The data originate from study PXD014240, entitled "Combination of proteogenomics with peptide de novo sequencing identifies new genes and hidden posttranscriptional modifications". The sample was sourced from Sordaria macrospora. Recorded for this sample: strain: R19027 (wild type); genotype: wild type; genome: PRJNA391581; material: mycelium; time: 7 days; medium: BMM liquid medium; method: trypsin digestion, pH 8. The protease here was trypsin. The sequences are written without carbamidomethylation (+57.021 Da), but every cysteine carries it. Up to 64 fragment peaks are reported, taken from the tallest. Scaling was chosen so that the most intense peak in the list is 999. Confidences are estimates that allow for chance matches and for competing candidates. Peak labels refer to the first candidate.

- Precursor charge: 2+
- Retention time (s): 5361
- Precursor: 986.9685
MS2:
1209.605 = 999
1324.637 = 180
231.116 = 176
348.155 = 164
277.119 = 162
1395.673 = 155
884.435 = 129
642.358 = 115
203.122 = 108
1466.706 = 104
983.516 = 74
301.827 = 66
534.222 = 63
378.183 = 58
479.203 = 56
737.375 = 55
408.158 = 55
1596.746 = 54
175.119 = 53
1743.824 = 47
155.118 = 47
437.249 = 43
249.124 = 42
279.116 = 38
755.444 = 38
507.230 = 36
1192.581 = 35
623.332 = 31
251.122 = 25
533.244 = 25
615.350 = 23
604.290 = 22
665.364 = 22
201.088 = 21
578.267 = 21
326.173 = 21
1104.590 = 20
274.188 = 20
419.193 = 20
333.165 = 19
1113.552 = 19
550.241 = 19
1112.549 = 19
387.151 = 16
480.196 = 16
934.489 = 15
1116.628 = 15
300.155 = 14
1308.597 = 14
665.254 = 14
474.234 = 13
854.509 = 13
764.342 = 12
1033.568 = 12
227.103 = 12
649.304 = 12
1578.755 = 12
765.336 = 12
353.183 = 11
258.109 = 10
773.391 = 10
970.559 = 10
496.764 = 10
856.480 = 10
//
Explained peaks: y1 at 175.12; EA internal at 201.09; a2 at 203.12; PE internal at 227.10; b2 at 231.12; FE-CO internal at 249.12; MF-CO internal at 251.12; AAD internal at 258.11; y2 at 274.19; FE internal at 277.12; MF internal at 279.12; PEV internal at 326.17; FEA internal at 348.16; b3 at 378.18; EAAD internal at 387.15; MFE internal at 408.16; FEAA internal at 419.19; y3 at 437.25; b4 at 507.23; b5 at 578.27; y4 at 623.33; b6 at 649.30; y5 at 737.38; b7 at 764.34; y6 at 884.44; y7 at 983.52; y8 at 1112.55; y8 isotope at 1113.55; y9-NH3 at 1192.58; y9 at 1209.61; y10 at 1324.64; y11 at 1395.67; y12 at 1466.71
Rank 1: VMFEAADPEVFNWYVR - near certain
Precursor mass error: +1.8 ppm; Source protein: Sulfonate biosynthesis enzyme (SMACR_09202, A0A8S9A5W9); Residues: 279-294; Taxon: Sordaria macrospora; Neutral mass: 1971.922 Da; Order not fixed by the main ion series: V1-M2